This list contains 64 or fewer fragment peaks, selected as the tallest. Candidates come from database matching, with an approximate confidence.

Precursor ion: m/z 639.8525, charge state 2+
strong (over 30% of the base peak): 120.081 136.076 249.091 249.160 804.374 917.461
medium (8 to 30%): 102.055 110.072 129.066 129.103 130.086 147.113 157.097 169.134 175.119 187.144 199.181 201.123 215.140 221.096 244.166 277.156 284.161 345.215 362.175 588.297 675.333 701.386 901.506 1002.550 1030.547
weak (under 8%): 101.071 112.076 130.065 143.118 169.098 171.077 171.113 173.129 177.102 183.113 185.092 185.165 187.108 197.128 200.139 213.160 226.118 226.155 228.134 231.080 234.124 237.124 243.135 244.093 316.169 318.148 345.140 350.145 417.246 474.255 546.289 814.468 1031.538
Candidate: LYTSLLNETPK 0.99
Chemical formula: C58H95N13O19
Theoretical neutral mass: 1277.6867 Da
Precursor error: +2.9 ppm
Intensity explained: 51%
Organism: Caenorhabditis elegans
Measured neutral mass: 1277.690 Da
Stretches of unproven order: L1-Y2
Peak identities: 147.113 (y1), 244.166 (y2), 345.215 (y3), 474.255 (y4), 588.297 (y5), 701.386 (y6), 814.468 (y7), 901.506 (y8), 1002.550 (y9), 277.156 (b2), 129.103 (y1-H2O), 130.086 (y1-NH3), 226.155 (y2-H2O), 917.461 (b8-NH3), 249.160 (a2), 173.129 (SL-CO internal), 183.113 (SL-H2O internal), 200.139 (LN-CO internal), 201.123 (SL internal), 228.134 (LN internal), 244.093 (NE internal), 345.140 (NET internal), 102.055 (Imm-E), 136.076 (Imm-Y)
Probable second peptide in the scan: M[+15.9949]TLLEEELER (2+, m/z 639.82): 175.119 (y1), 249.091 (b2), 362.175 (b3), 417.246 (y3), 546.289 (y4), 675.333 (y5), 804.374 (y6), 1030.547 (y8)

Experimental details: The study's record names Caenorhabditis elegans and Homo sapiens. enzyme=trypsin. Measured on Q Exactive HF (HCD).